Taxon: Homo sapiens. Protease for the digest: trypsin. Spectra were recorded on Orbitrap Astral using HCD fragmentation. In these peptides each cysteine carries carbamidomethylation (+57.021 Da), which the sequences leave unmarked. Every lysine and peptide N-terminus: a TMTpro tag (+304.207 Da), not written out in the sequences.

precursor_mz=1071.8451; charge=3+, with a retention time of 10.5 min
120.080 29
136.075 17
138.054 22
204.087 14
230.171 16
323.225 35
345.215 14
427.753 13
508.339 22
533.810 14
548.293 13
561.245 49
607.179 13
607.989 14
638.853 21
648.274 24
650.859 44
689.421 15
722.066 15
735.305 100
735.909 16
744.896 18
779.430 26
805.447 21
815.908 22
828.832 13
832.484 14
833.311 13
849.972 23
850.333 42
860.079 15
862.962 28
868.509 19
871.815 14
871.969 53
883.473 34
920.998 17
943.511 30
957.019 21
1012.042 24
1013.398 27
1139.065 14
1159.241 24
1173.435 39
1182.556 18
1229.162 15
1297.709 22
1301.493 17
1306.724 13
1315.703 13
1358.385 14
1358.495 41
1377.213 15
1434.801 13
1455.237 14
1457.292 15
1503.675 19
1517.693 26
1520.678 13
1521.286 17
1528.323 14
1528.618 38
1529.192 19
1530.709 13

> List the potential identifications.
RLDLTYSFLGSQGIGQCYDSSPCER
Chance of being right: 99%

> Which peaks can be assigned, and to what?
735.31 y6, 871.97 b13^2, 561.25 y4, 650.86 b8^2, 850.33 y7, 1358.50 y11, 1173.44 y9, 1528.62 y13, 120.08 F immonium, 862.96 b13-18^2, 1013.40 y8, 779.43 b11^2, 648.27 y5, 1012.04 b16-18^2, 957.02 b15^2, 1301.49 y10, 136.08 Y immonium, 735.91 b10^2, 689.42 b3, 533.81 b6^2, 345.22 b3^2, 828.83 y14^2, 833.31 y7-17

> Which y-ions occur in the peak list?
y4, y5, y6, y7, y8, y9, y10, y11, y13 and y14.

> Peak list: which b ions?
b3, b6, b8, b10, b11, b13 and b15.